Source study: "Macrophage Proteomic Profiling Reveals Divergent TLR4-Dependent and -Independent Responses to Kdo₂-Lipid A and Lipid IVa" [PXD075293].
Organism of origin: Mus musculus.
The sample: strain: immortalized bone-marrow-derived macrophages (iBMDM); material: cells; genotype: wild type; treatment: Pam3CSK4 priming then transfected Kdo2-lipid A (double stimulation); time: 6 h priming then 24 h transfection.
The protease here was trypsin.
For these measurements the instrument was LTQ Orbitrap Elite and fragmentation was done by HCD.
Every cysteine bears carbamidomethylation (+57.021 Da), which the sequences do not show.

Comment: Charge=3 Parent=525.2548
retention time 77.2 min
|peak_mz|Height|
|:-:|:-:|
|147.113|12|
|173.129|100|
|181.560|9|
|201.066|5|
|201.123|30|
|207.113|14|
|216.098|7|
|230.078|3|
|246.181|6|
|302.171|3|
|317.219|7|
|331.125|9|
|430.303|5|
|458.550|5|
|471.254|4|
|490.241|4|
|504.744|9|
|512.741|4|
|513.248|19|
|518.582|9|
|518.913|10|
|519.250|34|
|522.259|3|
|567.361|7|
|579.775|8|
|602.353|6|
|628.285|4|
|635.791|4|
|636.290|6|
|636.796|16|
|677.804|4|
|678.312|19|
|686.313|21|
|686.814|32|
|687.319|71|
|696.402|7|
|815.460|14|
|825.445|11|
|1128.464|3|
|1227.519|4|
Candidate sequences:
1. SLTNDW(+31.99)EEHLAVK (prob. 90%)
Modified residues: dioxidation on W6
Molecular formula: C68H104N18O25
Monoisotopic mass: 1572.7420 Da
Precursor mass error: +0.4 ppm
Intensity explained: 67%
Cleavages seen: 11 of 12
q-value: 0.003
Protein's organism: Mus musculus
Residues whose order the peaks leave open: S1-L2
Assigned peaks: 147.113 (y1), 173.129 (a2), 201.123 (b2), 216.098 (internal TN), 230.078 (internal ND), 246.181 (y2), 302.171 (b3), 317.219 (y3), 331.125 (internal TND), 430.303 (y4), 458.550 (y11³⁺), 519.250 (precursor-H2O³⁺), 522.259 (y8²⁺), 567.361 (y5), 579.775 (y9²⁺), 628.285 (y10-NH3²⁺), 636.796 (y10²⁺), 678.312 (y11-H2O²⁺), 687.319 (y11²⁺), 696.402 (y6), 825.445 (y7)